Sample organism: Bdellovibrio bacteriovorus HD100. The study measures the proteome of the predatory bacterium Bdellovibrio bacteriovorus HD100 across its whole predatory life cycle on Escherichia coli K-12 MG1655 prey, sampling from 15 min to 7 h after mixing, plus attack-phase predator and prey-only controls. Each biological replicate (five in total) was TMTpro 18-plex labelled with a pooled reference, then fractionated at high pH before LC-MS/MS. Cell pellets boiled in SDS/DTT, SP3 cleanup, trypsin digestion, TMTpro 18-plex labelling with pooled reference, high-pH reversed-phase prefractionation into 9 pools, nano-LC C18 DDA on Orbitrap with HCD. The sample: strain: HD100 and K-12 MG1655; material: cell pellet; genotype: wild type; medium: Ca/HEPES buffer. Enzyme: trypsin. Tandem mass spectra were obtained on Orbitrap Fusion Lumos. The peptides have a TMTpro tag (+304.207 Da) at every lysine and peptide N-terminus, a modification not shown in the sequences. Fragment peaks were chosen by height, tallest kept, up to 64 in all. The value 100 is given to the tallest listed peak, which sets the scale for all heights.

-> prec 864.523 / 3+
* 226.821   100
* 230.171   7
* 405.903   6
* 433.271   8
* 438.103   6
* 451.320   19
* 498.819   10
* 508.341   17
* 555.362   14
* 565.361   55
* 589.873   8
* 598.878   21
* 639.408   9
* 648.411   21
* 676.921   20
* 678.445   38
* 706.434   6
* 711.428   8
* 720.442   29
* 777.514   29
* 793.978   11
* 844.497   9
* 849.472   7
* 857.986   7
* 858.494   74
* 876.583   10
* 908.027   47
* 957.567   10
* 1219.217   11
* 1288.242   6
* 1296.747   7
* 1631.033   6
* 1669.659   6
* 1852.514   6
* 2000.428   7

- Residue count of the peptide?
  17 amino acid residues.

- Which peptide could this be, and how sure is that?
  KTGTLSVGSFEVVIGGK
Estimated confidence: 0.99
Lower-ranked matches: none close

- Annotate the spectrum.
  y1 451.32
y2 508.34
y3 565.36
y4 678.45
y5 777.51
y6 876.58
y10 1296.75
b4^2+ 498.82
b5^2+ 555.36
b6^2+ 598.88
b7^2+ 648.41
b8^2+ 676.92
b9^2+ 720.44
b10^2+ 793.98
b11^2+ 858.49
b12^2+ 908.03
b13^2+ 957.57
b6-18^2+ 589.87
b7-18^2+ 639.41
b9-18^2+ 711.43

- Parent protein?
  Protein BatD (batD, Q6MJI6), residues 107 to 123.